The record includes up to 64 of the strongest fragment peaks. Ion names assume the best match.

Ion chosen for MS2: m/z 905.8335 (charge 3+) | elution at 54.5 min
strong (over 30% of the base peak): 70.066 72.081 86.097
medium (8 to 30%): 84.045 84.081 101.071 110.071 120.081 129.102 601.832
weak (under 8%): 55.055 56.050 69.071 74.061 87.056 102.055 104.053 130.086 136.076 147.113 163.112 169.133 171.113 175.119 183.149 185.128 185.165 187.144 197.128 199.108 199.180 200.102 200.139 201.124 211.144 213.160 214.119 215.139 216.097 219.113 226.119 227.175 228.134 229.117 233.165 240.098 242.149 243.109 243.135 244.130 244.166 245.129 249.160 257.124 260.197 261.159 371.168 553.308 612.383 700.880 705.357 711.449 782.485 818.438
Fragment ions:
mz,ion
70.066,imm P
72.081,imm V
74.061,y1++
84.045,imm Q-NH3
84.081,imm K-NH3
86.097,imm L/I
87.056,imm N
101.071,imm Q
120.081,imm F
129.102,y1-H2O+
130.086,y1-NH3+
136.076,imm Y
147.113,y1+
171.113,internal VA
183.149,internal IP-CO
185.165,internal VI-CO
187.144,internal LT-CO
197.128,internal LT-H2O
199.180,internal LI-CO
200.139,internal QV-CO
201.124,internal TV
211.144,internal IP
213.160,internal VI
214.119,internal NV
215.139,internal LT
226.119,b2-H2O+
227.175,internal LI
228.134,internal QV
242.149,internal IQ
243.109,internal QN
244.130,b2+
245.129,internal PF
257.124,internal QQ
371.168,internal QQN
553.308,y9++
601.832,y10++
700.880,b12++
705.357,b6+
818.438,b7+
Assignment: KDQVAYLIQQNVIPPFC(pam)NLLTVK (high, 90%)
Modifications: propionamide on C17
Calculated mass: 2714.4829 Da
Bond coverage: 7 of 22
Source protein: Importin subunit alpha-3 (KPNA4, O00629)
Residues: 401-423
Species: Homo sapiens
Observed mass: 2714.479 Da
Order not fixed by the main ion series: K1-D2, Q3-Y6, I8-V12, P15-V22

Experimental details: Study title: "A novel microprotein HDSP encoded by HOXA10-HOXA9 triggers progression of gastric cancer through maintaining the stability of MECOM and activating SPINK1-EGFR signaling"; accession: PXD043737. Taxon: Homo sapiens. Digested with trypsin. How were the spectra acquired? On Q Exactive HF, using HCD.